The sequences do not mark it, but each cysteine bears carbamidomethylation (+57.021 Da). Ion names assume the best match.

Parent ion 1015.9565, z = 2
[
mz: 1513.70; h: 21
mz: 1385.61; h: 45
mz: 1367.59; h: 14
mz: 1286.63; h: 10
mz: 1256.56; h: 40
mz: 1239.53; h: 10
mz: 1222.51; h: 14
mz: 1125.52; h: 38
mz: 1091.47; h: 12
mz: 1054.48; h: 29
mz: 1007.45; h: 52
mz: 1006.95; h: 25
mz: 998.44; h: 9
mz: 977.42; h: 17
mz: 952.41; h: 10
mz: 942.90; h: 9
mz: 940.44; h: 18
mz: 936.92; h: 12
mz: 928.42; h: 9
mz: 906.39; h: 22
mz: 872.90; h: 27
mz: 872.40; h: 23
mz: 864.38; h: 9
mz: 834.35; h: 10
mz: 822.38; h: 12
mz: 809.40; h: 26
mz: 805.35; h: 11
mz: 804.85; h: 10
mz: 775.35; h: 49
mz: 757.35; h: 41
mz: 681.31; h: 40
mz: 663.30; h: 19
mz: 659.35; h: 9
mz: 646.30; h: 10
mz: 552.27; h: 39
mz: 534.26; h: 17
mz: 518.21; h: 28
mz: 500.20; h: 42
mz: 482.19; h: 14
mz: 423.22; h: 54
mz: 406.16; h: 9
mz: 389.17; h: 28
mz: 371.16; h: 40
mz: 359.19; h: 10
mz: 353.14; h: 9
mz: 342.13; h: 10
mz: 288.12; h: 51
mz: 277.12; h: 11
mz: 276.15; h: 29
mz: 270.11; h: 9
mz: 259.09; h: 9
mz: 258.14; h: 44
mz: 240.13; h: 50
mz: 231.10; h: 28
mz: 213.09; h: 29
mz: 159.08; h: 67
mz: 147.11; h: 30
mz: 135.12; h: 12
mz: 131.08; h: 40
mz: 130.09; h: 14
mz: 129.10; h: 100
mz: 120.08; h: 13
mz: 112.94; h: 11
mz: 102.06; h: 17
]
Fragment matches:
mz,ion
129.10,y_1-H2O
159.08,b_2
423.22,y_3
1007.45,precursor-NH3^2
288.12,b_3
775.35,b_7
1385.61,y_11
258.14,y_2-H2O
500.20,b_5-H2O
131.08,a_2
371.16,b_4-H2O
1256.56,y_10
681.31,y_5
552.27,y_4
1125.52,y_9
147.11,y_1
213.09,internal ET-H2O
1054.48,y_8
276.15,y_2
231.10,internal ET
518.21,b_5
389.17,b_4
872.90,y_14^2+i
809.40,y_6
1006.95,precursor-H2O^2
872.40,y_14^2
906.39,b_8
1513.70,y_12
663.30,y_5-H2O
940.44,y_7
102.06,Imm-E
534.26,y_4-H2O
977.42,b_9
130.09,y_1-NH3
1367.59,y_11-H2O
1222.51,b_11
120.08,Imm-F
1091.47,b_10
936.92,y_15^2
805.35,b_14^2+i
277.12,internal EF
359.19,internal TEK
804.85,b_14^2
1239.53,y_10-NH3
646.30,b_6
942.90,b_16^2
406.16,internal EEF
270.11,b_3-H2O
259.09,internal EE
Likeliest peptide: SAETEKEMANMKEEFEK (0.99)
Theoretical neutral mass: 2029.8973 Da; Mass error: +0.6 ppm; Source protein: Myosin-1 (Myh1, Q5SX40); Species: Mus musculus; Measured neutral mass: 2029.898 Da; Order taken from the database: S1-A2

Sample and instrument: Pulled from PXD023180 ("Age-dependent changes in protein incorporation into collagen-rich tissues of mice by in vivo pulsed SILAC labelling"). Sample species: Mus musculus. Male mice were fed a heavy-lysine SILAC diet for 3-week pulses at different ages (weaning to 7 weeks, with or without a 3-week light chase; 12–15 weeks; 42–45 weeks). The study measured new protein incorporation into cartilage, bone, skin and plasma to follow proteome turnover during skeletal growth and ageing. Protease: trypsin. Fragmentation method: HCD.